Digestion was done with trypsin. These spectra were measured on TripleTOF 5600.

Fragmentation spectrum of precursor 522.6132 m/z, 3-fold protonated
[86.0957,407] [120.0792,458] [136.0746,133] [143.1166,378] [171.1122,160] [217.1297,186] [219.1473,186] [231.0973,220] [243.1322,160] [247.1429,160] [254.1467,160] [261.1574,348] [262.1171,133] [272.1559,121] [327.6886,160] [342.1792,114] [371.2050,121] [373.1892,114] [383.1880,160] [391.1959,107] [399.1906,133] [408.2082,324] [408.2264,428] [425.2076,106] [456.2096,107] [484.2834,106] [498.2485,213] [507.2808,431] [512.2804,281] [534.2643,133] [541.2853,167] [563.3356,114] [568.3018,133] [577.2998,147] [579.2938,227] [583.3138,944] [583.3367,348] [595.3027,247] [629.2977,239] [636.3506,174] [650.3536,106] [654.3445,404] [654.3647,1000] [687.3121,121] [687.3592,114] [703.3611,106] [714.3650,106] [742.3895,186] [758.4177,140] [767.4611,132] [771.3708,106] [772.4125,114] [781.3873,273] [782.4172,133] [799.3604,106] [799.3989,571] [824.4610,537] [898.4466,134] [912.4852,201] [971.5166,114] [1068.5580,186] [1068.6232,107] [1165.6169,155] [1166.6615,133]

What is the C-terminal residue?
K (lysine).

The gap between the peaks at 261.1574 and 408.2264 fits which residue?
The observed gap, 147.0690, agrees with the residue mass of phenylalanine (F), 147.0684.

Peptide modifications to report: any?
No.

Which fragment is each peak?
86.10 [L/I immonium] | 120.08 [F immonium] | 143.12 [a2] | 171.11 [b2] | 219.15 [internal-FV-28] | 231.10 [internal-TE] | 247.14 [internal-FV] | 254.15 [y4(2+)] | 261.16 [y2] | 262.12 [internal-FN] | 272.16 [b3] | 327.69 [y5(2+)] | 342.18 [internal-PPF] | 383.19 [b4-18] | 391.20 [y3-17] | 408.23 [y3] | 498.25 [b5] | 577.30 [b6-18] | 583.31 [y10(2+)] | 595.30 [b6] | 654.36 [y5] | 742.39 [b7] | 781.39 [b8-18] | 799.40 [b8] | 824.46 [y7] | 912.49 [b9] | 971.52 [y8]

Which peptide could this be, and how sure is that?
GITEPPFGIFVFNK
Match probability: 99%

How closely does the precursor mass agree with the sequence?
-7.1 ppm, based on a calculated m/z of 522.6169.

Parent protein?
Desmoglein-2 (DSG2, Q14126), residues 93 to 106.

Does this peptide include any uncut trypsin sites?
There are none.